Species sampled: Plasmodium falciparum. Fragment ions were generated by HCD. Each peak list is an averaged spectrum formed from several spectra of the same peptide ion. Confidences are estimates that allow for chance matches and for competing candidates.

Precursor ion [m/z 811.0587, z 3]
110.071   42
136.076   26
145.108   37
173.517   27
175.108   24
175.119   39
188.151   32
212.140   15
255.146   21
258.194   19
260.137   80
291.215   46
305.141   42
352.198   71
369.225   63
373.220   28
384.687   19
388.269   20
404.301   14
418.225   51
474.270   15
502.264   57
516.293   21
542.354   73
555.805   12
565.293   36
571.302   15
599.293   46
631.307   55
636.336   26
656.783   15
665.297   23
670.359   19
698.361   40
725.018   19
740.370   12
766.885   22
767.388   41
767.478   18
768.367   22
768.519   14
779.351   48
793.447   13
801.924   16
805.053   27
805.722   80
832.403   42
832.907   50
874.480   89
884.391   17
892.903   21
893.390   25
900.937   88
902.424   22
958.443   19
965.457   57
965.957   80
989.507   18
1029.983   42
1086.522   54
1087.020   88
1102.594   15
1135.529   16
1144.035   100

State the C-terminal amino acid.
That is arginine (R).

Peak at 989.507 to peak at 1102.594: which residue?
The two peaks differ by 113.087; this matches leucine or isoleucine (L/I), residue mass 113.084.

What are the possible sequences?
[iTRAQ4plex]-DLEEHMC[Carbamidomethyl]NRIDGSTIFPPR
Confidence: 99%
Competing matches: n/a

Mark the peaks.
110.071 -> imm H, 145.108 -> intact tag, 175.119 -> y1, 255.146 -> y2-NH3, 260.137 -> b1, 352.198 -> y3-NH3, 369.225 -> y3, 373.220 -> b2, 384.687 -> b5++, 474.270 -> a3, 502.264 -> b3, 516.293 -> y4, 631.307 -> b4, 656.783 -> b9-NH3++, 665.297 -> b9++, 740.370 -> a5, 766.885 -> y13++, 768.367 -> b5, 779.351 -> b11++, 805.053 -> precursor-H2O+++, 832.403 -> y14++, 832.907 -> y14++ isotope, 874.480 -> y8, 892.903 -> b14-H2O++, 893.390 -> b14-NH3++, 900.937 -> y15++, 958.443 -> b15++, 965.457 -> y16++, 965.957 -> y16++ isotope, 989.507 -> y9, 1029.983 -> y17++, 1086.522 -> y18++, 1087.020 -> y18++ isotope, 1102.594 -> y10

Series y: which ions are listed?
y1, y3, y4, y8, y9, y10, y13, y14, y15, y16, y17 and y18.

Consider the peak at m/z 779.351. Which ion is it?
The signal at m/z 779.351 corresponds to b11++, namely the first 11 residues (DLEEHMCNRID), charge 2+.